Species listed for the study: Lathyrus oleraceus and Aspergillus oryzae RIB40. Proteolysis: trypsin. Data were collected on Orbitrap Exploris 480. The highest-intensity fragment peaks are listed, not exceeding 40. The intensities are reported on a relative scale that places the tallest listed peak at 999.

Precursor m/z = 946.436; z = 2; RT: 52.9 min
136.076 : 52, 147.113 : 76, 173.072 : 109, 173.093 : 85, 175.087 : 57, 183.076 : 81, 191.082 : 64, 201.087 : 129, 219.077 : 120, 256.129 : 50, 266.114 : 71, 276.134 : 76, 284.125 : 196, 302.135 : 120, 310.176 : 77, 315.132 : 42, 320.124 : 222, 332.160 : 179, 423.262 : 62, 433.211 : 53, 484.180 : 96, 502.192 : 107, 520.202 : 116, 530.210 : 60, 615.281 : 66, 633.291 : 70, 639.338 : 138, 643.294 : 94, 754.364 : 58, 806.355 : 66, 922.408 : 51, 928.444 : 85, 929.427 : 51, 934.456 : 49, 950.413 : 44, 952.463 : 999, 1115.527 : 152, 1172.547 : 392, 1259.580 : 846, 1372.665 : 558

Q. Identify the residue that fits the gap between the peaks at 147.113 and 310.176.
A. The gap amounts to 163.063; the matching residue is tyrosine (Y) at residue mass 163.063.

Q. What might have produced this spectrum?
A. EATW[+31.9898]LSGYPTDSELYK
Reliability: good

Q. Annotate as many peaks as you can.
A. imm(Y) at 136.076, y1 at 147.113, a2 at 173.093, b2-H2O at 183.076, b2 at 201.087, b3-H2O at 284.125, b3 at 302.135, y2 at 310.176, internal-TW[+31.9898] at 320.124, internal-W[+31.9898]L at 332.160, y3 at 423.262, internal-TW[+31.9898]L at 433.211, b4-H2O at 502.192, b4 at 520.202, internal-PTDSE at 530.210, b5-H2O at 615.281, b5 at 633.291, y5 at 639.338, internal-PTDSEL at 643.294, y6 at 754.364, y8-H2O at 934.456, y8 at 952.463, y9 at 1115.527, y10 at 1172.547, y11 at 1259.580, y12 at 1372.665

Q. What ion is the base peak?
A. The ion y8 gives the peak at m/z 952.463; it corresponds to the last 8 residues (PTDSELYK), charge 1+.

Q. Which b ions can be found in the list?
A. b2, b3, b4 and b5.